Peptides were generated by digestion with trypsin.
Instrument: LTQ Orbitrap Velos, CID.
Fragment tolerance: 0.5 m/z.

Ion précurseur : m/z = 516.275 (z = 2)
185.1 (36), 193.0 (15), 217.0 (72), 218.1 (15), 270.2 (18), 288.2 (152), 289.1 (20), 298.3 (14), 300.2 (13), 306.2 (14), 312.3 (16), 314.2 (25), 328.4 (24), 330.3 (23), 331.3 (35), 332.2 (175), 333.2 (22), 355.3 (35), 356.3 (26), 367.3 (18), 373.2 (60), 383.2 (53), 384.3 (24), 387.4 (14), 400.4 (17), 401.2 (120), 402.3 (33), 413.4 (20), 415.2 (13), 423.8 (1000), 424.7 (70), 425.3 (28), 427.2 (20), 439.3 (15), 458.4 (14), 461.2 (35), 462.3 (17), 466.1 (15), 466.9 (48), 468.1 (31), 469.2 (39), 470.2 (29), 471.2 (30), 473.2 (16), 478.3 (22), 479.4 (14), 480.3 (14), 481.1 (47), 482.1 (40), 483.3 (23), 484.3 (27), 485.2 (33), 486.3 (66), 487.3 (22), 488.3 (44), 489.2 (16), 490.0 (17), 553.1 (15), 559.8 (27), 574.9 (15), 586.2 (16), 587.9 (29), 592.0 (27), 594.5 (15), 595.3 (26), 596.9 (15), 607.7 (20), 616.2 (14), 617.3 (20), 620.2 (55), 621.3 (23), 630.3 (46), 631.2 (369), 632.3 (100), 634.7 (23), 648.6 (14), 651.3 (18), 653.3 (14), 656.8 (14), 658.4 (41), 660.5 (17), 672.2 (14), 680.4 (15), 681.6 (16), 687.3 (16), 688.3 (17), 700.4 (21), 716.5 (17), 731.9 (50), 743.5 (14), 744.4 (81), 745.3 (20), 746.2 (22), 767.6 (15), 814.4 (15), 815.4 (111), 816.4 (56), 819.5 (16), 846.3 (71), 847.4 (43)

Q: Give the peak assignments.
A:
185.1,y1
217.0,b2
288.2,b3
314.2,y2-H2O
332.2,y2
383.2,b4-H2O
401.2,b4
402.3,b4 M+1
461.2,y3
486.3,a5
631.2,y5
632.3,y5 M+1
700.4,b7
744.4,y6
745.3,y6 M+1
815.4,y7
816.4,y7 M+1
847.4,b8

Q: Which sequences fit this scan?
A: TDALLGEFR[+10.0083], firm

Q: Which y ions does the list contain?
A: y1, y2, y3, y5, y6 and y7.

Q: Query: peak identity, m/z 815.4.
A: Assignment for m/z 815.4: y7, i.e. the last 7 residues (ALLGEFR), charge 1+.